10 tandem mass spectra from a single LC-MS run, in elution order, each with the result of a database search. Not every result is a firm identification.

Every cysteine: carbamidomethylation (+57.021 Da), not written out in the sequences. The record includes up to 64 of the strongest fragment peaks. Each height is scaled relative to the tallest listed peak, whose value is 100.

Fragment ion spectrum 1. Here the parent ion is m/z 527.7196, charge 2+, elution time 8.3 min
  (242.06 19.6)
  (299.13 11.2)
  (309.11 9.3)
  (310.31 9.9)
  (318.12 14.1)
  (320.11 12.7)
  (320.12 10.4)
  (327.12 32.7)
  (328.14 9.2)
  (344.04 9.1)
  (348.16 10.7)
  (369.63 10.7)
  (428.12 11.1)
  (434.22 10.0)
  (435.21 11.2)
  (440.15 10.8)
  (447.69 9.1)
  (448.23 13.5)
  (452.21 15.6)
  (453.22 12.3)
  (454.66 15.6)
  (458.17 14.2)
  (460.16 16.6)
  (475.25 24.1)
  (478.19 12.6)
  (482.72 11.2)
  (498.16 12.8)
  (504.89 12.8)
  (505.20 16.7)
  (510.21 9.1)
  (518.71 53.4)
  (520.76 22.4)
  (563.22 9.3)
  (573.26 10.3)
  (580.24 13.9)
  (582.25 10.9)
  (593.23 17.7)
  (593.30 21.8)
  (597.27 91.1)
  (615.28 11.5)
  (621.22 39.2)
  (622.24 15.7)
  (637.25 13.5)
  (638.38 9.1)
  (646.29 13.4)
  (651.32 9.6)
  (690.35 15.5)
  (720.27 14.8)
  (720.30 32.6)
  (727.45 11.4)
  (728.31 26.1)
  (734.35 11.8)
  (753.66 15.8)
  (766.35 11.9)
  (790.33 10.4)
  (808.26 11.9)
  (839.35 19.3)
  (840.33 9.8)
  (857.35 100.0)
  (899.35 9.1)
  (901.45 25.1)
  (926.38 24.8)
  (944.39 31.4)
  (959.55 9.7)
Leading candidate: QS(-18.01)EMYVCR
ID confidence: 80%
Matched peaks:
299.13  a_3
318.12  y_2-17
327.12  b_3
434.22  y_3
440.15  b_4-18
458.17  b_4
518.71  precursor-18(2+)
580.24  y_4-17
593.23  a_5
597.27  y_4
621.22  b_5
720.30  b_6
728.31  y_5
839.35  y_6-18
840.33  y_6-17
857.35  y_6
926.38  y_7

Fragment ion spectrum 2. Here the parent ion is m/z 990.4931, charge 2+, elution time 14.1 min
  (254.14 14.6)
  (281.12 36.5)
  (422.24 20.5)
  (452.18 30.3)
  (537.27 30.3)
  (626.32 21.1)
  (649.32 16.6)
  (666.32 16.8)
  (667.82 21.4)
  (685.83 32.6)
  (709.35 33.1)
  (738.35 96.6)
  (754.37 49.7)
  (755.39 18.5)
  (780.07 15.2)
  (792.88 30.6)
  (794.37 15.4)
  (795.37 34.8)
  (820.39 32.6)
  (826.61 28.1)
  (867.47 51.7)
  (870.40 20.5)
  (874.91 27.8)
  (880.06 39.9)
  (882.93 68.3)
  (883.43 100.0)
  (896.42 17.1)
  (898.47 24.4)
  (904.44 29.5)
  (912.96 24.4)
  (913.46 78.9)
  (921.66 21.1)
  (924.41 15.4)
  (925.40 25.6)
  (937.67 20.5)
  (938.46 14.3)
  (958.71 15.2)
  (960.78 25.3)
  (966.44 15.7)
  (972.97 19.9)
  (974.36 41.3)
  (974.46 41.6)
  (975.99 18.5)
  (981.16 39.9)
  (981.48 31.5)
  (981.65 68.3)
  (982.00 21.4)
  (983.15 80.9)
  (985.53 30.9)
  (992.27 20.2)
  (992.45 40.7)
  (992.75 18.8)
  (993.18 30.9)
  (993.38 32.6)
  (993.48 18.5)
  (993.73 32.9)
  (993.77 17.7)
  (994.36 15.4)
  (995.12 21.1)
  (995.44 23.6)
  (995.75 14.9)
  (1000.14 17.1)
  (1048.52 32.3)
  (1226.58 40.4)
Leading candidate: SKPHSEAGTAFIQTQQLH
ID confidence: 80%
Matched peaks:
537.27  b_5
626.32  y_5
649.32  y_12-17(2+)
666.32  b_6
754.37  y_6
794.37  b_8
867.47  y_7
882.93  y_16(2+)
883.43  y_16(2+) M+1
904.44  b_17-17(2+)
912.96  b_17(2+)
938.46  y_17-17(2+)
966.44  b_10
981.48  precursor-18(2+)
982.00  precursor-17(2+)
1226.58  b_12

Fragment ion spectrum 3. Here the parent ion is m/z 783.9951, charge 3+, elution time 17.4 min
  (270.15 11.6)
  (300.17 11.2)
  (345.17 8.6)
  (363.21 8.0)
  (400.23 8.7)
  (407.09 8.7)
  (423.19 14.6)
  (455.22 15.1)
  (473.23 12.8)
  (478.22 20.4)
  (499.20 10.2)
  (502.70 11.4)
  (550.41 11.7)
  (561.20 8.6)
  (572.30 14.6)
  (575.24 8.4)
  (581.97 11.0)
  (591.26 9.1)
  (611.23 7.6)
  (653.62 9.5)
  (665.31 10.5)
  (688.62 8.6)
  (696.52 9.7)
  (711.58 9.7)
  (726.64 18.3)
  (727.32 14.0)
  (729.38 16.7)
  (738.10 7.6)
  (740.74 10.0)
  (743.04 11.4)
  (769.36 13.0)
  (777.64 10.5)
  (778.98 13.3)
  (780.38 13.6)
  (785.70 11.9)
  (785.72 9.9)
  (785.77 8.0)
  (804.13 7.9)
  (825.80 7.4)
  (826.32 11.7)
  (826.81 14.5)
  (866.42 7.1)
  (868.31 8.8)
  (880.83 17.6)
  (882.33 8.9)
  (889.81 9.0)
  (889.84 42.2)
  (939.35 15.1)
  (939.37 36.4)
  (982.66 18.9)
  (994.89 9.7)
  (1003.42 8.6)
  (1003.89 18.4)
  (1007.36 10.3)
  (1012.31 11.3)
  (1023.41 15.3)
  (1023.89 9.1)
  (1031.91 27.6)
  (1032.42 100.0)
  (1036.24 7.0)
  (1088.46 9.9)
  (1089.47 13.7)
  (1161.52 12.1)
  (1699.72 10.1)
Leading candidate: SSIGQVQSYMEHHCNNSTDR
ID confidence: 90%
Calculated monoisotopic mass: 2348.9862 Da
Stretches of unproven order: S8-N16, S17-R20
Matched peaks:
270.15  b_3-18
345.17  b_4
455.22  b_5-18
473.23  b_5
478.22  y_4
572.30  b_6
575.24  y_5-17
769.36  b_8-18
825.80  y_13(2+)
880.83  y_14-18(2+)
889.84  y_14(2+)
939.37  y_15(2+)
994.89  y_16-17(2+)
1003.42  y_16(2+)
1023.41  y_17-17(2+)
1031.91  y_17(2+)
1088.46  y_18(2+)

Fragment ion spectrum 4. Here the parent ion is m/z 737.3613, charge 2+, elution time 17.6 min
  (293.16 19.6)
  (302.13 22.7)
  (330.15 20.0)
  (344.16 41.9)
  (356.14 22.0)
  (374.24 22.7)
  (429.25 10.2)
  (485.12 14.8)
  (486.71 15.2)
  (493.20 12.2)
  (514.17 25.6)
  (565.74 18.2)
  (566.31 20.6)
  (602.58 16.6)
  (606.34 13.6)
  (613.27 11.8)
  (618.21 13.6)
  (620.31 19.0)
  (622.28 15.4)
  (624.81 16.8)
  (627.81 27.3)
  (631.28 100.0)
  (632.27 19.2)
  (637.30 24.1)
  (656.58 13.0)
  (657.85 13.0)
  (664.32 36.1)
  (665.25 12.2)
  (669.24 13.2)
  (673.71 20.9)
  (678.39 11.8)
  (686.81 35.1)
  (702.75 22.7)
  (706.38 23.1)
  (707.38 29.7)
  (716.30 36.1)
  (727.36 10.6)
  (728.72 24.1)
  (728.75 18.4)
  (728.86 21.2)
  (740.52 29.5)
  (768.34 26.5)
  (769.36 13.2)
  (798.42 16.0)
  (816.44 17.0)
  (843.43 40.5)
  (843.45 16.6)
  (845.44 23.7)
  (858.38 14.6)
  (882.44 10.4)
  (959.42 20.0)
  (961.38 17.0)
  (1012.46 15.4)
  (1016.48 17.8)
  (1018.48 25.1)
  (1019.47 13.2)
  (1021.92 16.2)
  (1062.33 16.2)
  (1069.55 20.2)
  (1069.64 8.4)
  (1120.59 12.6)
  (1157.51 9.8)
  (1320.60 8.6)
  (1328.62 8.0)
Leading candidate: LDNIHLHPEEEK
ID confidence: 60%
Matched peaks:
356.14  internal PEE
493.20  internal HPEE
613.27  y_5-18
631.28  y_5
664.32  b_11(2+)
678.39  a_6
706.38  b_6
728.86  precursor-17(2+)
768.34  y_6
843.45  b_7
1018.48  y_8
1069.55  b_9

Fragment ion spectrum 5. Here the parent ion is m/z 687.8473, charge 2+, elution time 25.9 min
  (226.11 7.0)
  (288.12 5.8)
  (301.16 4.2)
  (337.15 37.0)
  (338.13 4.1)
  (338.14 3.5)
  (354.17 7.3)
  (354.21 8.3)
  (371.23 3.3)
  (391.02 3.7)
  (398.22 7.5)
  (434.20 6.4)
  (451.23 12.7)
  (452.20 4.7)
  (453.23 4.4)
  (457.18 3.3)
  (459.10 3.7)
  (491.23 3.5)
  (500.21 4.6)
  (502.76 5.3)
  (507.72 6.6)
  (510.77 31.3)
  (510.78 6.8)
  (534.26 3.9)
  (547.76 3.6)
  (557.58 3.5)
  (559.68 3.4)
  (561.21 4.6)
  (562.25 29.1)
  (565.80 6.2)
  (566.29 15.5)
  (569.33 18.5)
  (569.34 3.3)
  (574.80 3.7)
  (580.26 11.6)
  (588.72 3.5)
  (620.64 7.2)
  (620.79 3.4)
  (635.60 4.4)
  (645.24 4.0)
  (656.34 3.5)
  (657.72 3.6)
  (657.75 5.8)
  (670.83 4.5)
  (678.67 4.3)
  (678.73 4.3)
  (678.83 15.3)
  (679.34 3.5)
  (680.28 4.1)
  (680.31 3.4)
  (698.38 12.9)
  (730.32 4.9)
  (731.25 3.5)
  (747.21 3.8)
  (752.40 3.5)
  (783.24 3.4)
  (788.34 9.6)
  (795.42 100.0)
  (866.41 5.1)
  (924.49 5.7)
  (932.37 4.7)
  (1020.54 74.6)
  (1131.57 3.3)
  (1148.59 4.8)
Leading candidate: EPQPQPEPTPVR
ID confidence: 90%
Calculated monoisotopic mass: 1373.6939 Da
Stretches of unproven order: E1-P2, P4-Q5, P8-R12
Matched peaks:
337.15  b_3-18
338.14  b_3-17
354.21  y_3-17
398.22  y_7(2+)
434.20  b_4-18
451.23  internal PQPQ
510.78  y_9(2+)
562.25  b_5-18
565.80  y_10-18(2+)
566.29  y_10-17(2+)
569.34  y_5
574.80  y_10(2+)
580.26  b_5
679.34  precursor-17(2+)
698.38  y_6
788.34  b_7-18
795.42  y_7
1020.54  y_9
1131.57  y_10-17
1148.59  y_10

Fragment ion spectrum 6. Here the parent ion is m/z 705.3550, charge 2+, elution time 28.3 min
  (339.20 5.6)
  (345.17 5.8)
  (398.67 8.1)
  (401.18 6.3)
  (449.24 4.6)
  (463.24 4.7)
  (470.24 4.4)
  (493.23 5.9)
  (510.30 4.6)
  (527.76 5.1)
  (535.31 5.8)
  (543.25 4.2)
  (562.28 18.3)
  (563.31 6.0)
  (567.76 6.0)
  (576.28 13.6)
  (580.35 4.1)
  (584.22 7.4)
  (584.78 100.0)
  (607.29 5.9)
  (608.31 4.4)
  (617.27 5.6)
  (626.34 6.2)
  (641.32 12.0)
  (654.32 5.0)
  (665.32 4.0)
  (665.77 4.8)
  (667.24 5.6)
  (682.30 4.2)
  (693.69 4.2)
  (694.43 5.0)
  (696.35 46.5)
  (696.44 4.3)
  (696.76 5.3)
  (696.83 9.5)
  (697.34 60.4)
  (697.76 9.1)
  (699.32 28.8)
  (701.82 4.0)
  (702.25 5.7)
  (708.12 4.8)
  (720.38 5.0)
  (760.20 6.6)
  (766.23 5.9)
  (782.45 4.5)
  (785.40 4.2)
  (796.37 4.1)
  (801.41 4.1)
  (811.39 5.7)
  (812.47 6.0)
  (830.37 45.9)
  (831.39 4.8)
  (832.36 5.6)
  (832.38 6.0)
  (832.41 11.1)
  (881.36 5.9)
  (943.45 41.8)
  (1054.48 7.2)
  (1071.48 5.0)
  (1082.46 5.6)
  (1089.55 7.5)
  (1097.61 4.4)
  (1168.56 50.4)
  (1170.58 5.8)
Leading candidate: QLPQIMHGCGIR
ID confidence: 99%
Calculated monoisotopic mass: 1408.7068 Da
Stretches of unproven order: G8-R12
Matched peaks:
339.20  b_3
449.24  b_4-18
470.24  internal PQIM
562.28  y_5
563.31  b_5-17
580.35  b_5
584.78  y_10(2+)
607.29  internal PQIMH
641.32  y_11(2+)
682.30  y_6-17
696.35  precursor-18(2+)
696.83  precursor-17(2+)
699.32  y_6
830.37  y_7
943.45  y_8
1054.48  y_9-17
1168.56  y_10

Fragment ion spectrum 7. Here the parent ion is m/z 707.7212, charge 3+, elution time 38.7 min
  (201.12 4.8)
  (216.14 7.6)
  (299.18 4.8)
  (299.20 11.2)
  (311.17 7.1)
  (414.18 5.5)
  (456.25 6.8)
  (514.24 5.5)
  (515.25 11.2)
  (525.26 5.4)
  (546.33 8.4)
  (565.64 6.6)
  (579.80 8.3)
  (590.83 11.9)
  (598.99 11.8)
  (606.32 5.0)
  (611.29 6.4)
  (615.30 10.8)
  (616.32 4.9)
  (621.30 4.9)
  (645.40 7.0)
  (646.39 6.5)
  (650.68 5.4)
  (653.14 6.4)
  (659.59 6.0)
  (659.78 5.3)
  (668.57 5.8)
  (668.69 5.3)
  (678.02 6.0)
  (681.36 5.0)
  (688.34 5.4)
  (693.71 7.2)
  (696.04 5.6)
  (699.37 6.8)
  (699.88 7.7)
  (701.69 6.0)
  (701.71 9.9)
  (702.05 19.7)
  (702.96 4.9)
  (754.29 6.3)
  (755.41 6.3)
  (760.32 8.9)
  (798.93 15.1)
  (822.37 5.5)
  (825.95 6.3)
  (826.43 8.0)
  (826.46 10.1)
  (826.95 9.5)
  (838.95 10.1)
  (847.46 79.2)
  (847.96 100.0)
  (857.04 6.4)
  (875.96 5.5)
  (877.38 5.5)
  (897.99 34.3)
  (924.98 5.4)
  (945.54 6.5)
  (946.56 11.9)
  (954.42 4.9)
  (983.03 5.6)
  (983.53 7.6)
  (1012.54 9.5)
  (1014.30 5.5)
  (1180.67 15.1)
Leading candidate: VGGLTPSLSEPHSTLVTVK(+43.01)R
ID confidence: 75%
Matched peaks:
514.24  internal PSLSE
546.33  y_4
590.83  y_10(2+)
611.29  internal PSLSEP
645.40  y_5
701.71  precursor-18(3+)
702.05  precursor-17(3+)
755.41  y_13(2+)
798.93  y_14(2+)
838.95  b_17(2+)
847.46  y_15(2+)
847.96  y_15(2+) M+1
897.99  y_16(2+)
946.56  y_8
983.03  y_18(2+)
983.53  y_18(2+) M+1
1180.67  y_10

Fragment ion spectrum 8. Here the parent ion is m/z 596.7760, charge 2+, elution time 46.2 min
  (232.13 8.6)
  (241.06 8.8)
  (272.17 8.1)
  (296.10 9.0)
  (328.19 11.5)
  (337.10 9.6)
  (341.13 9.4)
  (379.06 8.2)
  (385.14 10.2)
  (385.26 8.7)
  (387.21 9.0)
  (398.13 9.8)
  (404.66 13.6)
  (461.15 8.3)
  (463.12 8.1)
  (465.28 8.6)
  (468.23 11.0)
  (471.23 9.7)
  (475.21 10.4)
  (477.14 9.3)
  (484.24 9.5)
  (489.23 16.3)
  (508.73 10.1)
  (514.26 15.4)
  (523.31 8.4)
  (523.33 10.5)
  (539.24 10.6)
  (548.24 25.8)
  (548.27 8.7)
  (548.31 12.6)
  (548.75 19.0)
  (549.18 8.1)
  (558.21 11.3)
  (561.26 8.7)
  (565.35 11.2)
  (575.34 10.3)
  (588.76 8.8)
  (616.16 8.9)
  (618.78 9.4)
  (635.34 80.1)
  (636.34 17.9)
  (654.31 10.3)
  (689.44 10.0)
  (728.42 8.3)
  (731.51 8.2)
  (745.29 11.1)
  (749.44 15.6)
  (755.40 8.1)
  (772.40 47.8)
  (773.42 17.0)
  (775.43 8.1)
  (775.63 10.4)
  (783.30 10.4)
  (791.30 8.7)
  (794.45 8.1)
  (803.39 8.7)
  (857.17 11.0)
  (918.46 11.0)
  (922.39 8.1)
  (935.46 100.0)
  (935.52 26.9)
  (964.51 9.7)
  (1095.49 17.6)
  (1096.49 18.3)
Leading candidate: PCYHSYLPR
ID confidence: 99%
Calculated monoisotopic mass: 1191.5495 Da
Stretches of unproven order: P8-R9
Matched peaks:
272.17  y_2
385.26  y_3
404.66  b_6(2+)
468.23  y_7(2+)
539.24  y_8-18(2+)
548.24  y_8(2+)
548.31  y_4
558.21  b_4
635.34  y_5
772.40  y_6
918.46  y_7-17
935.46  y_7
1095.49  y_8
1096.49  y_8 M+1

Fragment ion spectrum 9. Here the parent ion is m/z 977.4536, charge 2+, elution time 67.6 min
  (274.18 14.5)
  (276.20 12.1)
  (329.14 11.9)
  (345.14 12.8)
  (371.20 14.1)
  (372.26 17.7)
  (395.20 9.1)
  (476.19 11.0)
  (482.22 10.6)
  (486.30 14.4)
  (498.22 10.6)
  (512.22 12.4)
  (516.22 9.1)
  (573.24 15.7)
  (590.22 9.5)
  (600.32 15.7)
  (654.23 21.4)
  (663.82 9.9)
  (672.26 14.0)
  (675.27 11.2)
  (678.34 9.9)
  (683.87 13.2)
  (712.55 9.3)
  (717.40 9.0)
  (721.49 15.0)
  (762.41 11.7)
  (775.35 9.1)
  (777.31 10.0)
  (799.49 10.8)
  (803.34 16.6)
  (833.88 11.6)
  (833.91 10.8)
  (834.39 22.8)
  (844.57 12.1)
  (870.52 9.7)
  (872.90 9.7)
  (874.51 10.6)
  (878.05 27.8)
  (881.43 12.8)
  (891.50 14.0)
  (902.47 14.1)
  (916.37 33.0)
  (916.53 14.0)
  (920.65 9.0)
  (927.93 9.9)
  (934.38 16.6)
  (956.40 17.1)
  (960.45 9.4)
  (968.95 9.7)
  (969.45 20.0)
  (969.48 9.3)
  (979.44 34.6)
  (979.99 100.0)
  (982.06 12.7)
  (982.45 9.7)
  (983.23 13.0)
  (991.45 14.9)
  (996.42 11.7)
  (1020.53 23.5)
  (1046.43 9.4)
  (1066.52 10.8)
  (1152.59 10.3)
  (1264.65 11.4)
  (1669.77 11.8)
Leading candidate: TWGEDTLMEYLENPKK
ID confidence: 85%
Calculated monoisotopic mass: 1952.9190 Da
Stretches of unproven order: T1-W2, G3-T6, Y10-E12, P14-K16
Matched peaks:
372.26  y_3
486.30  y_4
672.26  b_6-18
775.35  a_7
803.34  b_7
833.91  y_14(2+)
891.50  y_7
916.37  b_8-18
934.38  b_8
968.95  precursor-17(2+)
969.45  precursor-17(2+) M+1
1020.53  y_8
1264.65  y_10

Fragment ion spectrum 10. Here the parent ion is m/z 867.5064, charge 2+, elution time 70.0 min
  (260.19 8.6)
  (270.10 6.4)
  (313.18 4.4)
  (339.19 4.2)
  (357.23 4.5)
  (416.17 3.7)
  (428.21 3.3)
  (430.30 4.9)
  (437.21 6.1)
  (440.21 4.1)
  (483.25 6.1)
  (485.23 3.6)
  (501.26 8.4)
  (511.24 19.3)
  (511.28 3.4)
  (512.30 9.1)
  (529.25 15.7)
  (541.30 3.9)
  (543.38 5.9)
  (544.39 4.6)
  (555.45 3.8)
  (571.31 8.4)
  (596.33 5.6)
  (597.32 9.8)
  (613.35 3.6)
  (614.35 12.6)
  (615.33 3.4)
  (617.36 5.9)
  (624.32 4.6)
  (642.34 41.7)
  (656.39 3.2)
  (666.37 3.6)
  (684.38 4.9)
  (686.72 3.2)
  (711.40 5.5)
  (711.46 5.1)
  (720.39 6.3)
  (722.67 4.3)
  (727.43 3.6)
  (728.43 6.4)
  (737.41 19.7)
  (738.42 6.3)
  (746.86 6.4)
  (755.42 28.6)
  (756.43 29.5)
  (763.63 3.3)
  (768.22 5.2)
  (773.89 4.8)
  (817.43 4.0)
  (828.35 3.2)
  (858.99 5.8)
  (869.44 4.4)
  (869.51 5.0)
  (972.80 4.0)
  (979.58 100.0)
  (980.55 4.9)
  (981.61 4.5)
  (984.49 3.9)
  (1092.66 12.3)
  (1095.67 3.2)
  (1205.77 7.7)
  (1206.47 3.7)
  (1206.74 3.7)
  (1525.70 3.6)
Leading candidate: AATDGLLLPGNPAIGILK
ID confidence: 90%
Calculated monoisotopic mass: 1733.0087 Da
Stretches of unproven order: A1-G5, P9-N11, P12-A13, G15-I16, L17-K18
Matched peaks:
260.19  y_2
416.17  b_5
430.30  y_4
437.21  internal PGNPA
501.26  a_6
511.24  b_6-18
529.25  b_6
543.38  y_5
624.32  b_7-18
642.34  b_7
711.46  y_7
727.43  a_8
737.41  b_8-18
755.42  b_8
858.99  precursor-17(2+)
979.58  y_10
1092.66  y_11

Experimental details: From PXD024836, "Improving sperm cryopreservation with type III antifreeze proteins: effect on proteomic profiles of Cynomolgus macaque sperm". Sample details: organism: Macaca fascicularis; material: sperm. Protein digestion was performed with trypsin. The instrument was timsTOF Pro.